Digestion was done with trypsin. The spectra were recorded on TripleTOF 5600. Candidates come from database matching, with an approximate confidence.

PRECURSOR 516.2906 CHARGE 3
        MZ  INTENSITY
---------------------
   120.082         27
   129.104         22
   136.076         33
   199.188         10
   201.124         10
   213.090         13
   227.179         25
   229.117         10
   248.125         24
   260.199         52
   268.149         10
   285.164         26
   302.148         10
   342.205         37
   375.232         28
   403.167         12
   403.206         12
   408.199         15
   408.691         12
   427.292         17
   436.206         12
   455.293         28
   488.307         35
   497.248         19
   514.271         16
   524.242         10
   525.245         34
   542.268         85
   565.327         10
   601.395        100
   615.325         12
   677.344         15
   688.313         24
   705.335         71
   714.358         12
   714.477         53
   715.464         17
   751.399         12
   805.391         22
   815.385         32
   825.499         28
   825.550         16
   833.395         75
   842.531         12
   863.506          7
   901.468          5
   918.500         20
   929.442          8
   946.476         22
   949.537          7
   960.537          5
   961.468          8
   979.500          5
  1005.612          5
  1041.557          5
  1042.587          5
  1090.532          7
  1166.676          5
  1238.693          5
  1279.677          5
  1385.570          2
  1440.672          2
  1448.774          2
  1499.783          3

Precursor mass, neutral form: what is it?
That works out to 1545.850 Da: (m/z − 1.00728) × 3.

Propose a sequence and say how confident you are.
1. QRQEYQILLDIK - 99%

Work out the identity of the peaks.
260.199 -> y2 +IK, 488.307 -> y4 +LD, 601.395 -> y5 +L, 714.477 -> y6 +I, 842.531 -> y7 +Q, 1005.612 -> y8 +Y, 285.164 -> b2 +QR, 542.268 -> b4 +QE, 705.335 -> b5 +Y, 833.395 -> b6 +Q, 946.476 -> b7 +I, 825.499 -> y7-NH3, 525.245 -> b4-NH3, 688.313 -> b5-NH3, 815.385 -> b6-H2O, 408.199 -> b6-H2O^2, 408.691 -> b6-NH3^2, 929.442 -> b7-NH3, 1041.557 -> b8-H2O, 514.271 -> a4, 805.391 -> a6, 201.124 -> int. LD-CO, 229.117 -> int. LD, 342.205 -> int. LLD, 136.076 -> imm. Y

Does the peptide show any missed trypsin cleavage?
Yes: after R2 (1 in all).